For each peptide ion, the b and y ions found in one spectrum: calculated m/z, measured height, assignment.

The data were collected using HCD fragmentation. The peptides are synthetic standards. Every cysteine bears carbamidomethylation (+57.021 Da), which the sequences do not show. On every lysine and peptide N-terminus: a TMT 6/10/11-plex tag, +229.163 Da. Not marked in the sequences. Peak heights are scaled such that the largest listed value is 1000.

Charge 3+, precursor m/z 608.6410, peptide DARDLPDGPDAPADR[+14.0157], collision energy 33
BEGIN PEAKS
189.135/260 y1
286.671/20 b3^2+
344.185/190 b4^2+
345.197/80 b1
378.188/30 y7^2+
400.727/50 b5^2+
449.253/10 b6^2+
472.251/60 y4
506.767/1000 b7^2+
512.738/40 y10^2+
535.277/40 b8^2+
543.289/270 y5
641.317/410 b10^2+
658.315/20 y6
676.836/80 b11^2+
687.362/20 b4
725.362/10 b12^2+
740.363/100 y14^2+
755.368/40 y7
760.881/30 b13^2+
812.390/350 y8
818.394/240 b14^2+
927.417/30 y9
1012.526/10 b7
1024.469/30 y10
1137.553/20 y11
END PEAKS

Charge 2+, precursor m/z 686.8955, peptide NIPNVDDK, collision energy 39
BEGIN PEAKS
344.213/1000 b1
376.276/440 y1
457.297/430 b2
458.750/20 y6^2+
491.303/230 y2
606.330/90 y3
668.393/40 b4
705.398/40 y4
767.461/20 b5
819.441/40 y5
882.488/40 b6
916.494/330 y6
997.515/40 b7
1029.578/30 y7
END PEAKS

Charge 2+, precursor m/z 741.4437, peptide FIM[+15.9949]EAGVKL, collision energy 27
BEGIN PEAKS
377.239/620 b1
489.360/340 y2
490.323/470 b2
553.328/40 y8^2+
588.428/80 y3
637.358/130 b3
645.450/290 y4
675.896/1000 b8^2+
716.487/390 y5
766.401/240 b4
837.438/120 b5
845.529/140 y6
894.459/40 b6
992.565/160 y7
1105.649/160 y8
END PEAKS

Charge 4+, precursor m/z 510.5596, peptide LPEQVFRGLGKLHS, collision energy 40
BEGIN PEAKS
106.050/20 y1
243.109/300 y2
343.254/900 b1
356.193/10 y3
385.740/20 y5^2+
440.307/20 b2
448.277/10 y10^3+
470.793/30 y7^2+
548.843/20 y8^2+
550.327/100 b7^2+
562.015/1000 b11^3+
566.328/20 y13^3+
569.350/350 b3
599.710/980 b12^3+
622.377/130 y9^2+
635.379/20 b9^2+
645.396/20 b13^3+
663.890/40 b10^2+
671.911/180 y10^2+
697.408/160 b4
713.451/20 y4
735.941/70 y11^2+
770.472/40 y5
796.477/70 b5
800.462/40 y12^2+
842.519/10 b11^2+
848.988/40 y13^2+
940.578/20 y7
943.545/10 b6
END PEAKS

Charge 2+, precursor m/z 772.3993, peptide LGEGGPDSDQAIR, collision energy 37
BEGIN PEAKS
175.119/460 y1
288.203/40 y2
343.254/280 b1
359.240/70 y3
400.276/130 b2
487.299/1000 y4
529.318/300 b3
586.340/150 b4
602.326/40 y5
643.361/330 b5
689.358/680 y6
740.414/10 b6
804.385/20 y7
855.441/440 b7
901.437/70 y8
942.473/70 b8
958.459/80 y9
1015.480/300 y10
1057.500/460 b9
1144.523/50 y11
1185.558/130 b10
1201.544/340 y12
1256.596/130 b11
1369.680/110 b12
END PEAKS

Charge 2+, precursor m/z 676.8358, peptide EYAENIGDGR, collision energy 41
BEGIN PEAKS
175.119/130 y1
232.140/1000 y2
347.167/20 y3
359.213/280 b1
404.189/40 y4
517.273/40 y5
522.276/210 b2
593.313/190 b3
631.316/100 y6
722.356/260 b4
760.358/30 y7
831.396/70 y8
836.399/290 b5
949.483/30 b6
994.459/120 y9
1006.504/20 b7
1121.531/60 b8
END PEAKS

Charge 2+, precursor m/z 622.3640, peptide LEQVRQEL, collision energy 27
BEGIN PEAKS
132.102/40 y1
261.145/30 y2
343.254/240 b1
389.203/60 y3
428.266/430 b5^2+
472.297/270 b2
492.295/180 b6^2+
545.304/50 y4
556.817/1000 b7^2+
600.355/210 b3
644.373/40 y5
699.424/180 b4
772.431/130 y6
855.525/30 b5
901.474/120 y7
END PEAKS

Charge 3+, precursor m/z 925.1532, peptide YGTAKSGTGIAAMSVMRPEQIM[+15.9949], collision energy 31
BEGIN PEAKS
166.053/190 y1
279.137/143 y2
393.234/238 b1
450.255/48 b2
490.302/190 b5^2+
533.818/143 b6^2+
551.303/48 b3
562.329/143 b7^2+
612.853/286 b8^2+
622.340/48 b4
633.291/190 y5
641.364/476 b9^2+
697.906/1000 b10^2+
733.424/1000 b11^2+
768.943/762 b12^2+
789.392/95 y6
834.463/428 b13^2+
877.979/333 b14^2+
927.513/238 b15^2+
993.034/143 b16^2+
1019.501/95 y8
1071.084/238 b17^2+
1106.533/143 y9
1191.113/48 y21^2+
1237.574/95 y10
1248.161/95 b20^2+
1379.648/95 y12
END PEAKS

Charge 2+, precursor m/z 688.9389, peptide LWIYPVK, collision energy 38
BEGIN PEAKS
343.254/920 b1
368.234/20 y4^2+
376.276/540 y1
475.344/70 y2
529.334/630 b2
572.397/1000 y3
642.418/420 b3
735.460/460 y4
805.481/240 b4
848.544/110 y5
902.534/10 b5
1001.602/20 b6
1034.624/120 y6
END PEAKS

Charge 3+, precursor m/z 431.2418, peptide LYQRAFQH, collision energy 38
BEGIN PEAKS
156.077/1000 y1
284.135/20 y2
343.254/310 b1
395.742/300 b4^2+
431.204/30 y3
431.261/160 b5^2+
502.241/30 y4
504.795/170 b6^2+
506.318/210 b2
568.824/80 b7^2+
634.376/80 b3
861.514/10 b5
949.464/10 y7
1008.583/10 b6
END PEAKS

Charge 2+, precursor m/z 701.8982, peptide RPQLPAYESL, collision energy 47
BEGIN PEAKS
132.102/460 y1
219.134/360 y2
386.271/530 b1
411.263/1000 b5^2+
446.782/530 b6^2+
483.324/220 b2
528.314/110 b7^2+
592.835/70 b8^2+
611.383/230 b3
679.330/30 y6
724.467/150 b4
821.519/60 b5
892.557/240 b6
1055.620/30 b7
1184.662/20 b8
END PEAKS